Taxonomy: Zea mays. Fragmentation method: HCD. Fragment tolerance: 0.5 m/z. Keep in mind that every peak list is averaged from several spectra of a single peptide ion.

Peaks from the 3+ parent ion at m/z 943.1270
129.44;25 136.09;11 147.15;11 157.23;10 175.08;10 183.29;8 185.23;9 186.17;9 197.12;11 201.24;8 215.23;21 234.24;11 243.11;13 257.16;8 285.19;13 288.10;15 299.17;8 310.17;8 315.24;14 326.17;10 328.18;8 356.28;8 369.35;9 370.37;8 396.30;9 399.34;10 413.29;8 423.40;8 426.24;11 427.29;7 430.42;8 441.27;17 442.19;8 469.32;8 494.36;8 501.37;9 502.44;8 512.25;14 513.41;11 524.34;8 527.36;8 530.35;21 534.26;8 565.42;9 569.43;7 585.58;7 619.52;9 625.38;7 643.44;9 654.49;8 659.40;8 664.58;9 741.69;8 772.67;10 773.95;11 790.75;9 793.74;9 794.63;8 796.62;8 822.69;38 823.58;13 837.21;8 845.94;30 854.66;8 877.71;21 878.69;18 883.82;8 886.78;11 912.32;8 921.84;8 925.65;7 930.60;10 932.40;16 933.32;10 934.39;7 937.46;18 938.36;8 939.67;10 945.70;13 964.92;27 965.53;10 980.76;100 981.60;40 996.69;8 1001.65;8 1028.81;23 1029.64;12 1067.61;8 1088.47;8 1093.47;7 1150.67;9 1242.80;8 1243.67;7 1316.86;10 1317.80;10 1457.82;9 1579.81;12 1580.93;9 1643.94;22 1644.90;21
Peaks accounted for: 147.15 -> y(1) | 215.23 -> a(2) | 234.24 -> y(2) | 243.11 -> b(2) | 326.17 -> b(3)-18 | 441.27 -> b(4)-18 | 494.36 -> y(4) | 501.37 -> y(9)^2 | 512.25 -> b(5)-18 | 530.35 -> b(5) | 565.42 -> y(5) | 625.38 -> b(6)-18 | 643.44 -> b(6) | 664.58 -> y(6) | 773.95 -> y(14)^2 | 790.75 -> y(23)^3 or b(16)-18^2 | 793.74 -> y(7) | 822.69 -> y(15)^2 | 886.78 -> y(16)^2 | 930.60 -> y(8) | 937.46 -> precursor-18^3 | 964.92 -> y(18)^2 | 1001.65 -> y(9) | 1028.81 -> y(20)^2 | 1093.47 -> y(21)^2 | 1242.80 -> y(24)^2 | 1316.86 -> y(12) | 1317.80 -> y(12) M+1 | 1643.94 -> y(15) | 1644.90 -> y(15) M+1
Leading candidate: EITDALEGAGVQPTESEVAHEVALM[+15.9949]SK [99%]
Elemental formula: C119H195N31O46S
Order taken from the database: E1-I2, D4-A5, G8-A9, G10-V11, T14-E15, S16-V18, L24-M25